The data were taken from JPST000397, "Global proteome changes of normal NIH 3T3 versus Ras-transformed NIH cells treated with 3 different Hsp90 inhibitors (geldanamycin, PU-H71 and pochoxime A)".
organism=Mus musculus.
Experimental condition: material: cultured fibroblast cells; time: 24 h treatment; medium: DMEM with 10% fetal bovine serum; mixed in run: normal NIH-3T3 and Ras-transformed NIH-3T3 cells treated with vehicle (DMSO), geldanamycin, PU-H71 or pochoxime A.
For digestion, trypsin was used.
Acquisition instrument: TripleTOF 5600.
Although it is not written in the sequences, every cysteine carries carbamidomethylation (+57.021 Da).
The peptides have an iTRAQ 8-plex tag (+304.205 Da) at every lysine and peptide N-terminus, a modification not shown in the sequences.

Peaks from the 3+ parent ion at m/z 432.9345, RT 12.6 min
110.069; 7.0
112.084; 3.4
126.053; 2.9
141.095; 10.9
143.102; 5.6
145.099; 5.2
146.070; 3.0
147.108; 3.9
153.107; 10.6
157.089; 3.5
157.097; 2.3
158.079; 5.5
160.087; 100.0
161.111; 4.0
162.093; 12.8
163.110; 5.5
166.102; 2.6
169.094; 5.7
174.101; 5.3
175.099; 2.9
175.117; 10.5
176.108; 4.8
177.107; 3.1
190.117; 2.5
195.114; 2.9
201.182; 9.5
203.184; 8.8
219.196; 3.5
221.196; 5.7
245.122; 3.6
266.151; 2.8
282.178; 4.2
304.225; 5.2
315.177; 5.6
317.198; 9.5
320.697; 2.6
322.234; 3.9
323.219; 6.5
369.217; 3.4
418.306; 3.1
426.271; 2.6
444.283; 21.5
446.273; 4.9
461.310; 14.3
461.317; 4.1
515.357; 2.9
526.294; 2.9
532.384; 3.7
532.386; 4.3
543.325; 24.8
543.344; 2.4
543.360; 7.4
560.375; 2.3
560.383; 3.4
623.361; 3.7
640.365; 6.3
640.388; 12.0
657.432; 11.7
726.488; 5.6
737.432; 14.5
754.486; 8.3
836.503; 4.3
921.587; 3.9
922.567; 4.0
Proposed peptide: RVPPPALSR [90%]
Modifications: only the fixed ones | Formula: C51[13C]7H101N18[15N]O14 | Calculated monoisotopic mass: 1295.7981 Da | Error: -12.6 ppm | Share of listed intensity explained: 29% | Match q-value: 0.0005 | Source protein: Eukaryotic translation initiation factor 3 subunit A (Eif3a, P23116) | Taxon: Mus musculus | Order not fixed by the main ion series: L7-S8
Identified fragments: {"543.325": "y5", "737.432": "y7", "640.388": "y6", "657.432": "b3", "175.117": "y1", "754.486": "b4", "543.360": "b2-17", "726.488": "a4", "446.273": "y4", "532.386": "a2", "836.503": "y8", "461.317": "b1", "922.567": "b6", "623.361": "y6-17", "245.122": "y2-17", "560.383": "b2", "369.217": "y7^2", "526.294": "y5-17", "266.151": "internal PPA", "320.697": "y6^2", "426.271": "b5^2"}